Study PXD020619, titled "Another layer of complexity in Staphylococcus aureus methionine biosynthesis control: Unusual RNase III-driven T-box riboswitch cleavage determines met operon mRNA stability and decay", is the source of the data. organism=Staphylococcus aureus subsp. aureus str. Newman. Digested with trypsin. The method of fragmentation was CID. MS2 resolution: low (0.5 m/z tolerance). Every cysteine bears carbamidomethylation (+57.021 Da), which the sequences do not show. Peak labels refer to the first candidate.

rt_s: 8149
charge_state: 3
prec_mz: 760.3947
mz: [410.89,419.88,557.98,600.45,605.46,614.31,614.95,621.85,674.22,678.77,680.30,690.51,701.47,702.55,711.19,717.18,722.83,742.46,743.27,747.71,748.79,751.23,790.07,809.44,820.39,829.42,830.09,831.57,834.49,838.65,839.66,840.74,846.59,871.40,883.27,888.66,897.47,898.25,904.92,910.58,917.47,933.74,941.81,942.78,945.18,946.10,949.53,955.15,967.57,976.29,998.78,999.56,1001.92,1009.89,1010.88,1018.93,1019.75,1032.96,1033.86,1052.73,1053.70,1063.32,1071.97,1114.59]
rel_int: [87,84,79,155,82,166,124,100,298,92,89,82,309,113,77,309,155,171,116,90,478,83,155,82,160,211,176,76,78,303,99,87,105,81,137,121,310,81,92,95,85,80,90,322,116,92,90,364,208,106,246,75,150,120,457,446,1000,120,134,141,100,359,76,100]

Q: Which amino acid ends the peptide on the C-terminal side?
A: Lysine [K].

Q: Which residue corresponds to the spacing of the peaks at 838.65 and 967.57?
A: The residue mass of glutamate (E) is 129.04, which matches the gap of 128.92.

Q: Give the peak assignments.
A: y(7)^2+ = 419.88 | y(9)^2+ = 557.98 | y(5) = 600.45 | y(10)^2+ = 614.31 | y(6) = 701.47 | y(6) 13C = 702.55 | b(13)^2+ = 790.07 | y(14)^2+ = 829.42 | b(14)-H2O^2+ = 831.57 | y(7) = 838.65 | y(7) 13C = 839.66 | y(15)^2+ = 897.47 | b(16)^2+ = 942.78 | y(8)-H2O = 949.53 | y(16)^2+ = 955.15 | y(8) = 967.57 | y(17)^2+ = 1019.75 | b(18)^2+ = 1063.32 | y(9) = 1114.59

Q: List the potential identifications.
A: {"LQEDK[Label:13C(6)15N(2)]GMIELFEHTFGLQK[Label:13C(6)15N(2)]": "99%"}

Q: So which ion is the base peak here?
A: The peak at m/z 1019.75 is y(17)^2+: the last 17 residues (EDKGMIELFEHTFGLQK), charge 2+.

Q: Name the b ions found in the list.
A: b13, b16 and b18.